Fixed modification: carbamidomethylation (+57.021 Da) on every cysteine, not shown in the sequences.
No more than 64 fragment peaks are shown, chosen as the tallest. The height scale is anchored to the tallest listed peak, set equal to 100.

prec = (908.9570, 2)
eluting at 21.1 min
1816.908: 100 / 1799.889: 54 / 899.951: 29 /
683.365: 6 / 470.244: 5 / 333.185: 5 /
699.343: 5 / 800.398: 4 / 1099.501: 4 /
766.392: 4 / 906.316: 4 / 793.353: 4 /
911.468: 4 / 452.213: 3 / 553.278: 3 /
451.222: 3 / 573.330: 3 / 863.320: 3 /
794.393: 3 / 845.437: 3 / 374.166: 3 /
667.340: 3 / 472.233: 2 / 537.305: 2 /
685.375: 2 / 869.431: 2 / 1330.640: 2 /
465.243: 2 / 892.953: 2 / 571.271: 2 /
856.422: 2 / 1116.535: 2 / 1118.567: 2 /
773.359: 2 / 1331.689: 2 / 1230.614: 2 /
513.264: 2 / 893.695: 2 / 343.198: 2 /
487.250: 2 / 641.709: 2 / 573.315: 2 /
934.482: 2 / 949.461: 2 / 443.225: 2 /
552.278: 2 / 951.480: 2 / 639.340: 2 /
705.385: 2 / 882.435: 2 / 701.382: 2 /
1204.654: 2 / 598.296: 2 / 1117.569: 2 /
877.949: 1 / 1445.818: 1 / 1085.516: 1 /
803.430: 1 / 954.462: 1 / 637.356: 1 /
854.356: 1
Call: QTGSLTITNTTTQHTGR 99%
Formula: C73H125N25O29; Calculated mass: 1815.9075 Da; Error: -4.4 ppm; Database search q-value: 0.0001; Neutral mass: 1815.899 Da
Fragment annotation: 333.185 [y3+] | 374.166 [b4+] | 451.222 [y8++] | 470.244 [y4+] | 487.250 [b5+] | 571.271 [b6-NH3+] | 598.296 [y5+] | 683.365 [b7-H2O+] | 699.343 [y6+] | 701.382 [b7+] | 794.393 [y15++] | 800.398 [y7+] | 899.951 [p-H2O++] | 1099.501 [y10-NH3+] | 1116.535 [y10+] | 1118.567 [b11+] | 1330.640 [b13-NH3+] | 1816.908 [p+]

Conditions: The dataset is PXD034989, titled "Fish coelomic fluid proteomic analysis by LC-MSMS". Protease for the digest: trypsin. Mass spectrometer used: timsTOF Pro.